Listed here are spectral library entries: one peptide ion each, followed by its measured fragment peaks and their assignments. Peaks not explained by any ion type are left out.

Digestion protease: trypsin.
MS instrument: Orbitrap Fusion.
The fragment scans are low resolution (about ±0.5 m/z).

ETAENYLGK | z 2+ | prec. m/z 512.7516
129.1,49 "y1-H2O"
136.1,38 "immonium Y"
147.1,32 "y1"
203.1,30 "a2"
204.2,100 "y2"
213.1,35 "b2-H2O"
231.1,14 "b2"
284.1,13 "b3-H2O"
317.2,36 "y3"
413.2,16 "b4-H2O"
480.2,40 "y4"
481.2,15 "y4 iso1"
503.7,18 "p-H2O++"
577.2,10 "y5-NH3"
594.3,94 "y5"
595.3,26 "y5 iso1"
690.2,40 "b6-H2O"
723.3,69 "y6"
724.3,31 "y6 iso1"
777.3,15 "y7-NH3"
794.3,97 "y7"
795.3,35 "y7 iso1"
895.3,13 "y8"
Chance of being right: 0.99